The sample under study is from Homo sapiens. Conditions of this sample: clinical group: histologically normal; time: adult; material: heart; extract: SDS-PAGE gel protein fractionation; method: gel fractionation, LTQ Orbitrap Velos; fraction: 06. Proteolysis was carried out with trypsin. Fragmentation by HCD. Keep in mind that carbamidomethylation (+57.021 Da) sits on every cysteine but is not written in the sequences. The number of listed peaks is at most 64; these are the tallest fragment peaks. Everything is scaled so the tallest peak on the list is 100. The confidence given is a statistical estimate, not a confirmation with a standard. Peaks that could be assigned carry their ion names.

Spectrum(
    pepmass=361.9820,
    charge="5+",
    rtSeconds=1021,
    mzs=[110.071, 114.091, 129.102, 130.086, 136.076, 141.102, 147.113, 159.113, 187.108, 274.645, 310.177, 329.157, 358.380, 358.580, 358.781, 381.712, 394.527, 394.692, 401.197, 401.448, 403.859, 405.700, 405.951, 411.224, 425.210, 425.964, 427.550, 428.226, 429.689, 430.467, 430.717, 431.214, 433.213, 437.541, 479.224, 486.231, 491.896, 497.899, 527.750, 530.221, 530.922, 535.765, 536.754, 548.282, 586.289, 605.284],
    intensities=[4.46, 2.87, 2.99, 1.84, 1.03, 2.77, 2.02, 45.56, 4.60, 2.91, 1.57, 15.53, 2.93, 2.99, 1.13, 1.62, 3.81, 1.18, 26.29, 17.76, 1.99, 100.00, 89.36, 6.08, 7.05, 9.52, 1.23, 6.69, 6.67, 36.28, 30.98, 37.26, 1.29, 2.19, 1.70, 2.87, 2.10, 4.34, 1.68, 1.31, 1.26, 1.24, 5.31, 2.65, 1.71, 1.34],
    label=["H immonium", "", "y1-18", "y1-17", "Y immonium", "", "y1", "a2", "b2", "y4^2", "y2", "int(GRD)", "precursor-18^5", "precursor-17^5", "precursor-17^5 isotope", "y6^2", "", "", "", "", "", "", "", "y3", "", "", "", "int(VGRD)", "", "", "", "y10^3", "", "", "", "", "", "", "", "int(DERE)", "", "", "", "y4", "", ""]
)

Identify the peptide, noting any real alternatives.
1) SVGRDEREDITHTYK (confidence 99%)

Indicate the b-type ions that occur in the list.
b2.

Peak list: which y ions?
y1, y2, y3, y4, y6 and y10.

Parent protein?
Protein-glutamine gamma-glutamyltransferase 2 (TGM2, P21980), residues 430 to 444.